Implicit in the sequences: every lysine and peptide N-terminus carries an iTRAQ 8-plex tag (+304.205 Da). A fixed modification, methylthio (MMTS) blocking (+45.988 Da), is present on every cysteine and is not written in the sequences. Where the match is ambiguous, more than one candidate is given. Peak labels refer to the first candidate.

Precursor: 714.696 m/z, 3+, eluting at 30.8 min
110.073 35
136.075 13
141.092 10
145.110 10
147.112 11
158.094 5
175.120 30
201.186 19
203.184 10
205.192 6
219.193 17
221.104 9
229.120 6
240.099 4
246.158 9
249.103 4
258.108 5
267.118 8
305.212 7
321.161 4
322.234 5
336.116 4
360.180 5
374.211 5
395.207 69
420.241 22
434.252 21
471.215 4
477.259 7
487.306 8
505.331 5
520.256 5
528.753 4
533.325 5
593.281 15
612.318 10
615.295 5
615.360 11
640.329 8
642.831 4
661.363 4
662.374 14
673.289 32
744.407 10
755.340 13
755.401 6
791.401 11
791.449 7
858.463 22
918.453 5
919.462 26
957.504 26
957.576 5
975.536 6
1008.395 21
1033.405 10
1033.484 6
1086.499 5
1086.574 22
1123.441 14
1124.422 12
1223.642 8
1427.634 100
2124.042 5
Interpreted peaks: 110.073: imm H | 175.120: y1+ | 919.462: b5+ | 957.504: y8+ | 1086.574: y9+ | 858.463: y7+ | 434.252: b1+ | 593.281: b7++ | 662.374: b3+ | 791.401: b4+ | 615.360: y5+ | 744.407: y6+ | 612.318: y10++ | 246.158: y2+ | 487.306: y4+ | 1223.642: y10+ | 305.212: tag ion | 158.094: y1-NH3+ | 533.325: b2+ | 505.331: a2+ | 520.256: b6-NH3++ | 374.211: y3+ | 642.831: b8++
Peptide: EVEEQHEVNEQLQAR [high]
Modifications: only the fixed ones | Source protein: Cingulin (CGN, Q9P2M7) | Location: 1134-1148 | Neutral mass: 2141.066 Da

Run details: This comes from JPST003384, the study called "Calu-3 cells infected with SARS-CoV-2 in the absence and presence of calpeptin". Organism: Homo sapiens. Sample conditions: strain: Calu-3; material: cells. Digestion: trypsin. Instrument = TripleTOF 5600.